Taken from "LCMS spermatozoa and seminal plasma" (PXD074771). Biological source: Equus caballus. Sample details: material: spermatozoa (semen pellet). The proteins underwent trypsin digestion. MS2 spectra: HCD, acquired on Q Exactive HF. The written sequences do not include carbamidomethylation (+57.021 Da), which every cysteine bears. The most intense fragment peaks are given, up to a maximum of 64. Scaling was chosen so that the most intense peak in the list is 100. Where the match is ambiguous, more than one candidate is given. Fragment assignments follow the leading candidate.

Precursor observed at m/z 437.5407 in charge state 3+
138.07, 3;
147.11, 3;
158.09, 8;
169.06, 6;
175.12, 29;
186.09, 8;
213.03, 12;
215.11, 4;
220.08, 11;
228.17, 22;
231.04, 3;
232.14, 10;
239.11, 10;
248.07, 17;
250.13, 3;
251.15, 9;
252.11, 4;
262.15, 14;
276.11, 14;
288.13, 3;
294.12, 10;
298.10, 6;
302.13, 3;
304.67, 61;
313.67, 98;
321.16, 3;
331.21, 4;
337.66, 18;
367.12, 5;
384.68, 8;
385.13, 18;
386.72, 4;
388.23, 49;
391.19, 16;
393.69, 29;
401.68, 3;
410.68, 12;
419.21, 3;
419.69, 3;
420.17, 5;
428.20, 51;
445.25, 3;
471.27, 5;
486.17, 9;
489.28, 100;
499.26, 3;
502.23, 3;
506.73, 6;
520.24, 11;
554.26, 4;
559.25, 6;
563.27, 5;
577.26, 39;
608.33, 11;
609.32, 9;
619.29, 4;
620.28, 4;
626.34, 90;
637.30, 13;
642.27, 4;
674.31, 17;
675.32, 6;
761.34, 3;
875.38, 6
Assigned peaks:
158.09  a2
169.06  b2-NH3
175.12  y1
186.09  b2
252.11  y4-NH3++
262.15  y2
337.66  y6++
391.19  y3
502.23  y4-H2O
506.73  y9++
520.24  y4
554.26  y10-H2O++
559.25  y5-H2O
563.27  y10++
577.26  y5
619.29  b6-H2O
620.28  b6-NH3
637.30  b6
674.31  y6
761.34  y7
875.38  y8
Sequences that fit:
  GQLHNSPGEESR 99%
Mods: none
Theoretical neutral mass: 1309.6011 Da
Share of listed intensity explained: 23%
Cleavages seen: 10 of 11
Organism: Equus caballus
Probably co-isolated: SCHTGVGR (2+), giving y2 232.14, b2 248.07, y3 331.21, b3 385.13, y4 388.23, b4 486.17, y5 489.28, y6 626.34, b6 642.27